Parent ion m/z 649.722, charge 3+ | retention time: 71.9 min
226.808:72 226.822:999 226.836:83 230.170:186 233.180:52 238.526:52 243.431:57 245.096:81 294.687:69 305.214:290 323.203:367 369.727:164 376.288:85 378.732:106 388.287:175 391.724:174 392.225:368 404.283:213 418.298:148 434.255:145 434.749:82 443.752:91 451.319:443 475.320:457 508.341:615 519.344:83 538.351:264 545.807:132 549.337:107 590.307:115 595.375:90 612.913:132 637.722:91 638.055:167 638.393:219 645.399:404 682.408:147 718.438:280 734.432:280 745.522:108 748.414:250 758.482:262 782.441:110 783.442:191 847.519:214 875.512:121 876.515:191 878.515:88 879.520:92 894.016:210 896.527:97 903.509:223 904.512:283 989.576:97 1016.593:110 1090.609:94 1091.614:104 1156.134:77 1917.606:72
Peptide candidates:
* [+304.2071]-LTSQLNEVIHGK[+304.2071] | 0.99
PTMs: a TMTpro tag on the N-terminus and a TMTpro tag on K12 | Monoisotopic mass: 1946.1446 Da | Intensity explained: 30% | Backbone bonds with an ion: 9 of 11 | From protein: Chemotaxis protein (B9G79_03480, A0A1Z3N5E6) | Species: Bdellovibrio bacteriovorus
What each peak is: 305.214 is intact tag; 323.203 is y3^2+; 418.298 is b1; 451.319 is y1; 508.341 is y2; 519.344 is b2; 645.399 is y3; 734.432 is b4; 758.482 is y4; 847.519 is b5; 1090.609 is b7; 1091.614 is b7 M+1

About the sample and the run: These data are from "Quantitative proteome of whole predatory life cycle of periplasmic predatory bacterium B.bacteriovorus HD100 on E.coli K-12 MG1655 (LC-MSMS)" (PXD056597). The biological material was derived from Bdellovibrio bacteriovorus HD100. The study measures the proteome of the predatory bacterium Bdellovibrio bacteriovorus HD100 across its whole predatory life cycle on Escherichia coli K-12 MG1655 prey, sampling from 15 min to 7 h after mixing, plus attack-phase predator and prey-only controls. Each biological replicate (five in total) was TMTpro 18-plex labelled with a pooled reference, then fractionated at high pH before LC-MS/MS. For digestion, trypsin was used. Source instrument: Orbitrap Fusion Lumos.